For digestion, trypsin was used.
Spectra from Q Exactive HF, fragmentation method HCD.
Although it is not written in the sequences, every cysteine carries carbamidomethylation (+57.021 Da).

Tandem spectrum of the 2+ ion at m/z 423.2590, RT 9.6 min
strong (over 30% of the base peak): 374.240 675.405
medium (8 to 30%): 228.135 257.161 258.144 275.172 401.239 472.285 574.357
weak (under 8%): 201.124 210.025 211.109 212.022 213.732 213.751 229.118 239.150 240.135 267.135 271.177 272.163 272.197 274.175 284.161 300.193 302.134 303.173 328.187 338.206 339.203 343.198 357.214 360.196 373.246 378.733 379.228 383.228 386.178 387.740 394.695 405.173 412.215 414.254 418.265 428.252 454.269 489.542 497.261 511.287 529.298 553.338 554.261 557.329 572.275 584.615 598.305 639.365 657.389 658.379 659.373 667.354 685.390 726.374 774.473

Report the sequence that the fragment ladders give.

The precursor, m/z 423.2590 with charge state 2+, has neutral mass 844.503 Da.

y-ion series, C-terminus onward, starting at 19.018 (water plus a proton):
y2 275.172: +256.154 = tentatively K + Q, order unknown
y3 374.240: +99.068 = V
y(n) 574.357: +200.117 = tentatively L/I + S, or T + V, order unknown
y(n) 675.405: +101.048 = T
y(n) 774.473: +99.068 = V
MH+ - last y ion: 71.04 = A

Reading, N- to C-terminus: AVT<200.117>V<256.154> (unresolved stretches are given as masses).

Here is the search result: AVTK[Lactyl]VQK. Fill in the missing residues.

200.117 = K[Lactyl] (calculated 200.116)
256.154 = QK (calculated 256.154)
The whole peptide comes to 844.502 Da, against 844.503 measured.

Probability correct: 0.90
What each peak is:
275.172: y2
374.240: y3
574.357: y4
675.405: y5
338.206: y5²⁺
774.473: y6
387.740: y6²⁺
272.163: b3
257.161: y2-H2O
258.144: y2-NH3
357.214: y3-NH3
557.329: y4-NH3
657.389: y5-H2O
658.379: y5-NH3
378.733: y6-H2O²⁺
379.228: y6-NH3²⁺
454.269: b4-H2O
553.338: b5-H2O
414.254: p-H2O²⁺
201.124: internal VT
228.135: internal VQ
272.197: internal K[Lactyl]V-CO
300.193: internal K[Lactyl]V
383.228: internal VTK[Lactyl]-H2O
401.239: internal VTK[Lactyl]
428.252: internal K[Lactyl]VQ
529.298: internal TK[Lactyl]VQ